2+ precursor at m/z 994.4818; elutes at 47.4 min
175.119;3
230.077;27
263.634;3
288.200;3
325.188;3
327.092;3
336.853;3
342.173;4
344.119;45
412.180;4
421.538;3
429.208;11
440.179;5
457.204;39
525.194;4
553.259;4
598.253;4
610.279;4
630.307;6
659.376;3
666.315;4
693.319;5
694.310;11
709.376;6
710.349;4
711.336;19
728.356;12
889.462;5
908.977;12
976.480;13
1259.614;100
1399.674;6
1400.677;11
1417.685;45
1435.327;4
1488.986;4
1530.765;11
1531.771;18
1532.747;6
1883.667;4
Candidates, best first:
* DNNLLGTPGESTEEELLR picked at isotope +1: 0.90
Modified residues: none
Share of listed intensity explained: 80%
Backbone bonds with an ion: 9 of 17
Source protein: E3 ubiquitin-protein ligase RLIM (RLIM, Q9NVW2)
Taxon: Homo sapiens
Measured neutral mass: 1986.949 Da (M+1 peak)
Peak labels:
175.119  y1
288.200  y2
659.376  y5
889.462  y7
1259.614  y11
630.307  y11++
1417.685  y13
1530.765  y14
230.077  b2
344.119  b3
457.204  b4
728.356  b7
1399.674  y13-H2O
327.092  b3-NH3
440.179  b4-NH3
553.259  b5-NH3
610.279  b6-NH3
710.349  b7-H2O
711.336  b7-NH3
429.208  a4
1400.677  y13-H2O 13C
1531.771  y14 13C

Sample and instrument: Organism: Homo sapiens. The proteins had been digested by trypsin. Fragmentation: HCD.